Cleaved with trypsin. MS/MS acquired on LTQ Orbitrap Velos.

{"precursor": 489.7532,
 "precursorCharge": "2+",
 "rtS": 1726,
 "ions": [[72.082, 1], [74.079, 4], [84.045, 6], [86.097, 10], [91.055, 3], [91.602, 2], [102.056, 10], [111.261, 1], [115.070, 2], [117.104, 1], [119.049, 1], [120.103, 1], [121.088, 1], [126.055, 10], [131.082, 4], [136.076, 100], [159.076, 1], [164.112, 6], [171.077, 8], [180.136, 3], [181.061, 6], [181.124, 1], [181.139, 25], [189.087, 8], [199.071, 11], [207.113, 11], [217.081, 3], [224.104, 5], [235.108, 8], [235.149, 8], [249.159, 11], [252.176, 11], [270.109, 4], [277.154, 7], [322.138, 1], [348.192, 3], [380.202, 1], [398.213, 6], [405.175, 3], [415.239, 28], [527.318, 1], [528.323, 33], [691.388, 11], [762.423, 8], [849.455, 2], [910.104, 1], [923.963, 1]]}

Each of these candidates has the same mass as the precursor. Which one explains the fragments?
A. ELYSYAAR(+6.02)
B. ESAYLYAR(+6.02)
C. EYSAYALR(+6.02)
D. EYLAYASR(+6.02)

Answer: B
Count the b and y ions that match: 3 for A, 8 for B, 3 for C and 2 for D.

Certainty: 99%
Annotated peaks: {"y1": 181.139, "y2": 252.176, "y3": 415.239, "y4": 528.323, "y5": 691.388, "y6": 762.423, "y7": 849.455, "b2": 217.081, "y1-NH3": 164.112, "y2-NH3": 235.149, "y3-NH3": 398.213, "b2-H2O": 199.071, "b3-H2O": 270.109, "a1": 102.056, "a2": 189.087, "int. SA-CO": 131.082, "int. SA": 159.076, "int. AY-CO": 207.113, "int. AY": 235.108, "int. YL-CO": 249.159, "int. YL": 277.154, "int. SAY": 322.138, "int. AYL": 348.192, "immonium E-H2O": 84.045, "immonium L/I": 86.097, "immonium Y": 136.076}